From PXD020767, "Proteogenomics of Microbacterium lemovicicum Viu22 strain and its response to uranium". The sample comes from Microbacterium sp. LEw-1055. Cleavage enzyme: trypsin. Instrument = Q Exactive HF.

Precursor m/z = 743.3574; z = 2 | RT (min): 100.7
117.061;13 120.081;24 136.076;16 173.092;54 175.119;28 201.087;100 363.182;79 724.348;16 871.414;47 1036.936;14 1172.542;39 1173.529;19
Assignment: AEISDVFFVDGMR
Confidence: firm, 99%
Other possibilities: n/a
Chemical formula: C66H100N16O21S; Calculated monoisotopic mass: 1484.6970 Da; Precursor error: +2.2 ppm; Intensity explained: 86%; Bonds covered: 6 of 12; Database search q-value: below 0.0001; Precursor neutral mass: 1484.700 Da; Order not shown by the fragments: A1-E2, S4-V6, F8-D10, G11-M12
Fragment ions:
ion	m/z
y1	175.119
y3	363.182
y6	724.348
y7	871.414
y10	1172.542
b2	201.087
a2	173.092
imm F	120.081